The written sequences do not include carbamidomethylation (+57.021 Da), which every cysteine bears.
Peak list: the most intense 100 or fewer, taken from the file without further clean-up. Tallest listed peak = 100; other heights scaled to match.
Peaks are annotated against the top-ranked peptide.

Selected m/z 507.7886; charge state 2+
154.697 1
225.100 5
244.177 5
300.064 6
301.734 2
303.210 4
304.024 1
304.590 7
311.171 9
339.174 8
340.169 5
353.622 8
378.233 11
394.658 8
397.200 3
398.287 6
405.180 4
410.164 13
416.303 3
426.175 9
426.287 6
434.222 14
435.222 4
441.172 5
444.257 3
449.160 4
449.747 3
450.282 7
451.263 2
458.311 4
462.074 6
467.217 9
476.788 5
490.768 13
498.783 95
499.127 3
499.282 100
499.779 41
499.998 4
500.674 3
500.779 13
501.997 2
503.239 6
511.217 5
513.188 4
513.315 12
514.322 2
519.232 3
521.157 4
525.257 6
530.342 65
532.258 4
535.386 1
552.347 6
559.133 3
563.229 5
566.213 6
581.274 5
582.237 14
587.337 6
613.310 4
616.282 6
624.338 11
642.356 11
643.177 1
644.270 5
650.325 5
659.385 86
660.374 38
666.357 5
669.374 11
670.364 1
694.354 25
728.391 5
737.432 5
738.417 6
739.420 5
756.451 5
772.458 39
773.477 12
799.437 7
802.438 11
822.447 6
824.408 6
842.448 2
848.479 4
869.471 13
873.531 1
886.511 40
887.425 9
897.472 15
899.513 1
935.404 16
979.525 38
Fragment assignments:
m/z 303.210: y2
m/z 416.303: y3
m/z 530.342: y4
m/z 659.385: y5
m/z 772.458: y6
m/z 886.511: y7
m/z 398.287: y3-H2O
m/z 513.315: y4-NH3
m/z 642.356: y5-NH3
m/z 869.471: y7-NH3
m/z 225.100: b2-H2O
m/z 467.217: b4-H2O
m/z 581.274: b5-H2O
m/z 694.354: b6-H2O
m/z 822.447: b7-H2O
m/z 498.783: precursor-H2O²⁺
m/z 499.282: precursor-NH3²⁺
m/z 499.779: precursor-NH3²⁺+i
m/z 514.322: y4-NH3+i
ID: QNLENIKR [0.99]
Modified residues: none
Theoretical neutral mass: 1013.5618 Da
Mass error: +0.8 ppm
Intensity explained: 53%
Cleavages seen: 6 of 7
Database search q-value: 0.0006
Precursor neutral mass: 1013.563 Da
Stretches of unproven order: K7-R8

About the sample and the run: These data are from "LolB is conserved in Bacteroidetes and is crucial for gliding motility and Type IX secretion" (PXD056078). This one is from Flavobacterium johnsoniae. Enzyme used for proteolysis: trypsin. The measurements were made on timsTOF Pro.